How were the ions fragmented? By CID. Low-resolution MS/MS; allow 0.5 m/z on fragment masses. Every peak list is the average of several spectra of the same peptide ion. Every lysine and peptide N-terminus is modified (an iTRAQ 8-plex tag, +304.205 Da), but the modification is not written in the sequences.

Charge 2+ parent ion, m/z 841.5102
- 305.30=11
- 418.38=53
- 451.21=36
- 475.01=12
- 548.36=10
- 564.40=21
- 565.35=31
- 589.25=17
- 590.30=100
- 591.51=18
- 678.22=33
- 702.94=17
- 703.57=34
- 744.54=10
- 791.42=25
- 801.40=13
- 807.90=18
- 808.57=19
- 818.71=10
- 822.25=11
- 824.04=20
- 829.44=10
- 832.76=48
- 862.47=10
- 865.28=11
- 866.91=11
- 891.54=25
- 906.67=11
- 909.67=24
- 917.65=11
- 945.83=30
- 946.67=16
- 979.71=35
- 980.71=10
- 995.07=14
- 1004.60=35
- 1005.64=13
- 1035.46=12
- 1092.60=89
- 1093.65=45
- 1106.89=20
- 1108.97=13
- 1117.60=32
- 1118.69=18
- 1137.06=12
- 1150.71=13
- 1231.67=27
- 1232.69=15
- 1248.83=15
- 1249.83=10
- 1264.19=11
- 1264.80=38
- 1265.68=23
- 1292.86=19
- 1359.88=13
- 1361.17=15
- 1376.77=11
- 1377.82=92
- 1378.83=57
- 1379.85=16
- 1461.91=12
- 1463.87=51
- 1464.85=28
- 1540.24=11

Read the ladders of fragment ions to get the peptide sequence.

The 2+ precursor ion, m/z 841.5102, has neutral mass 1681.006 Da.

y series, reading in from the C-terminus, initial value water plus a proton (19.018):
y1 451.21: +432.19 = K(+304.21)
y2 565.35: +114.14 = N
y3 678.22: +112.87 = L/I
y4 791.42: +113.20 = L/I
y6 979.71: +188.29 = maybe G + M, or S + T; order not shown
y7 1092.60: +112.89 = L/I
y9 1264.80: +172.20 = maybe A + T, or D + G; order not shown
Step from the final y ion to the whole peptide (MH+): 417.21 = L/I with the terminal +304.21

b series (read from the N-terminus; start 1.007, a proton):
b1 418.38: +417.37 = L/I with the terminal +304.21
b3 590.30: +171.92 = maybe A + T, or D + G; order not shown
b4 703.57: +113.27 = L/I
b6 891.54: +187.97 = maybe G + M, or S + T; order not shown
b7 1004.60: +113.06 = L/I
b8 1117.60: +113.00 = L/I
b9 1231.67: +114.07 = N
Gap between the last b ion and the whole peptide (MH+, less water): 432.33 = K(+304.21)

Result: L[171.92 Da]L[187.97 Da]LLNK, incomplete where a mass is shown. L stands for leucine or isoleucine, which have the same mass.

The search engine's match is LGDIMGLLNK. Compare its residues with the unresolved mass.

171.92 = GD (calculated 172.048)
187.97 = MG (calculated 188.062)
The whole peptide comes to 1681.006 Da, against 1681.006 measured.

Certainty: very high, 99%
Peak assignments: 451.21 y1, 565.35 y2, 678.22 y3, 791.42 y4, 979.71 y6, 1092.60 y7, 1264.80 y9, 418.38 b1, 590.30 b3, 703.57 b4, 891.54 b6, 1004.60 b7, 1117.60 b8, 1231.67 b9, 548.36 y2-NH3, 832.76 p-H2O++, 980.71 y6 iso1, 1005.64 b7 iso1, 1093.65 y7 iso1, 1118.69 b8 iso1, 1232.69 b9 iso1, 1265.68 y9 iso1